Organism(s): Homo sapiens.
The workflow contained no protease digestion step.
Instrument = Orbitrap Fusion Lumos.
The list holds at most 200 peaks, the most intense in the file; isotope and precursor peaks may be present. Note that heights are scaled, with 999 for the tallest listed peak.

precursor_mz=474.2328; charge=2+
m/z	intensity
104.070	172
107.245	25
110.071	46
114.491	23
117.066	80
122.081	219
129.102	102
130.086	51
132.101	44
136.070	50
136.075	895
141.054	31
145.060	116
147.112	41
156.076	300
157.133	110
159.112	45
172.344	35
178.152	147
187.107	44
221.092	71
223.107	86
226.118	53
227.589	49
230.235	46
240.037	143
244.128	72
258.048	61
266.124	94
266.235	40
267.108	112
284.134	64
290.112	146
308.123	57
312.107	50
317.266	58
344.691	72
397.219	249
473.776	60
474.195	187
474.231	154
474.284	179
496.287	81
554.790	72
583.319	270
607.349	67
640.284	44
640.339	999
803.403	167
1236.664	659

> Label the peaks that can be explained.
156.076 y1 +H, 284.134 y2 +Q, 397.219 y3 +L, 496.287 y4 +V, 583.319 y5 +S, 640.339 y6 +G, 803.403 y7 +Y, 145.060 b2 +GS, 308.123 b3 +Y, 266.124 y2-18, 267.108 y2-17, 290.112 b3-18, 117.066 a2, 474.231 precursor^2, 159.112 int(SV-28), 187.107 int(SV), 221.092 int(YG), 226.118 int(GSV-18), 244.128 int(GSV), 110.071 imm(H), 136.075 imm(Y)

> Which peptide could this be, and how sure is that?
GSYGSVLQH
Confidence: very high, 99%

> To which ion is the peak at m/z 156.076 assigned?
m/z 156.076 is due to y1, that is, the last residue (H), charge 1+.

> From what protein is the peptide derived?
Zinc finger and BTB domain-containing protein 34 (ZBTB34, Q8NCN2), residues 273 to 281.

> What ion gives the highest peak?
m/z: 640.339 | Ion: y6 | Description: the last 6 residues (GSVLQH), charge 1+

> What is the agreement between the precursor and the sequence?
m/z calculated: 474.2327. Resulting error: +0.2 ppm.